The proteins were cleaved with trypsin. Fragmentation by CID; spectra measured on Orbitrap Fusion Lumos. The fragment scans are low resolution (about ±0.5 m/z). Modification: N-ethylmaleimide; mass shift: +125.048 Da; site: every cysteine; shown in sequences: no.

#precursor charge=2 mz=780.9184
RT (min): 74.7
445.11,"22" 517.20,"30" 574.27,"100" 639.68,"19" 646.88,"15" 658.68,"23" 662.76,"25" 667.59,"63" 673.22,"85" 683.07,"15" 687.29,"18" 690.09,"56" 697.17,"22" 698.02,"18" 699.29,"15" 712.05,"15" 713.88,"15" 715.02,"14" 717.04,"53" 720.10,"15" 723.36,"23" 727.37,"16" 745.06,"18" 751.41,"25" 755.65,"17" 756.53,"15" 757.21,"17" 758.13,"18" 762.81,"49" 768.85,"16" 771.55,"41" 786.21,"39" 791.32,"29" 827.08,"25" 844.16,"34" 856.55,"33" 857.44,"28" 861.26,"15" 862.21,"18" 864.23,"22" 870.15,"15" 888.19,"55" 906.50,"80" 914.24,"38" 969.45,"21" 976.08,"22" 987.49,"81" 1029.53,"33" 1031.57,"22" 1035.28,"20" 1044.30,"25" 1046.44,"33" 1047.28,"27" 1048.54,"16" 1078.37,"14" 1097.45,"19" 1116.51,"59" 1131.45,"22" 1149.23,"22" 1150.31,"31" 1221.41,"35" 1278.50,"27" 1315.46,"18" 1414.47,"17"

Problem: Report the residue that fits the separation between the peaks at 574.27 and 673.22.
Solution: Subtraction gives 98.95, which matches the residue mass of valine (V) (99.07).

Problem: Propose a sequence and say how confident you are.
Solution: MAELSDGAIVGSAIVK (near certain)

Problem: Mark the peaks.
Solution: y6 574.27; y7 673.22; b10 987.49; y12 1116.51; b9 888.19; prec-H2O²⁺ 771.55; y8 786.21; y10 914.24; y11 1029.53; y5 517.20; b11 1044.30; b4 445.11; b12 1131.45; b10-H2O 969.45; b14 1315.46; b8-H2O 757.21; b15 1414.47; b9-H2O 870.15

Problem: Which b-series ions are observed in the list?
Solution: b4, b9, b10, b11, b12, b14 and b15.

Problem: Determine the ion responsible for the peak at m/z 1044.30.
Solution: m/z 1044.30: b11, the first 11 residues (MAELSDGAIVG), charge 1+.

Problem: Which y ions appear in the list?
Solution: y5, y6, y7, y8, y10, y11 and y12.

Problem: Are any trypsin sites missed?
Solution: None were missed.